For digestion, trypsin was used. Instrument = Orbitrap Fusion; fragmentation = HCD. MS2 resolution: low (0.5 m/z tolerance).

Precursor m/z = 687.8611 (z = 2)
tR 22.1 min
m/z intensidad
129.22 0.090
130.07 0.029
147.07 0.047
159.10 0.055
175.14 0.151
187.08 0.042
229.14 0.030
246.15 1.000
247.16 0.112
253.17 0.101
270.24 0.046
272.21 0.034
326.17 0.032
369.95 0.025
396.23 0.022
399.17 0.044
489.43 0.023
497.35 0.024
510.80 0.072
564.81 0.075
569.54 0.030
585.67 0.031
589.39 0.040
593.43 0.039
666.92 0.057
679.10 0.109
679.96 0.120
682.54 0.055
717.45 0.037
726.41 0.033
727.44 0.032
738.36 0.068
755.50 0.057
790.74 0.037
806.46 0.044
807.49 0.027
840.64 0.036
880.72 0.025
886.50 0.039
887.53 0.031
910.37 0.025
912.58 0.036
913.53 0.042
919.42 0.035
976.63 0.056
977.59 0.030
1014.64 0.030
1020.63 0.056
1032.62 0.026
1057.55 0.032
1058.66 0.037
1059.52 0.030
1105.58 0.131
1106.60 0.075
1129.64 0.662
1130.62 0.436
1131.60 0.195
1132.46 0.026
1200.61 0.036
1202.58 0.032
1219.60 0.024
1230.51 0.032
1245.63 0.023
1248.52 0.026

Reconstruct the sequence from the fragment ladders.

A neutral mass of 1373.708 Da follows from the precursor at m/z 687.8611 with charge 2+.

Here is the y series, read from the C-terminus and starting from water plus a proton (19.018):
y1 175.14: +156.12 = R
y2 246.15: +71.01 = A
y(n) 806.46: +560.31 = a stretch of undetermined residues
y(n) 919.42: +112.96 = L/I
y(n) 976.63: +57.21 = G
y(n) 1105.58: +128.95 = E
Intact peptide (MH+) less the final y ion: 269.13 = possibly L/I + R (order not shown)

With a proton (1.007) as the starting point, the b ladder from the N-terminus reads:
b2 270.24: +269.23 = possibly L/I + R (order not shown)
b3 399.17: +128.93 = E
b(n) 755.50: +356.33 = a stretch of undetermined residues
b(n) 886.50: +131.00 = M
b(n) 1014.64: +128.14 = K/Q
b(n) 1129.64: +115.00 = D
b(n) 1200.61: +70.97 = A
Subtract the last b ion from the whole peptide (MH+, less water): 156.09 = R

Joining the ladders at b 755.50 and y 806.46: 186.24 = possibly W, or A + D, or E + G, or S + V (order not shown)

These steps get as far as (269.23 Da)EGL(186.24 Da)M(K/Q)DAR, leaving the gaps open. Each L may be isoleucine.

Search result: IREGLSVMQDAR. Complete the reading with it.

IR weighs 269.185, for the gap of 269.23.
SV weighs 186.100, for the gap of 186.24.
The peptide's calculated mass is 1373.709 Da.

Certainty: very high, 99%
Peak annotations: 175.14 y_1; 246.15 y_2; 806.46 y_7; 919.42 y_8; 976.63 y_9; 1105.58 y_10; 270.24 b_2; 399.17 b_3; 755.50 b_7; 886.50 b_8; 1014.64 b_9; 1129.64 b_10; 1200.61 b_11; 229.14 y_2-NH3; 253.17 b_2-NH3; 738.36 b_7-NH3; 679.10 precursor-H2O^2+; 807.49 y_7 13C; 977.59 y_9 13C; 1106.60 y_10 13C; 1130.62 b_10 13C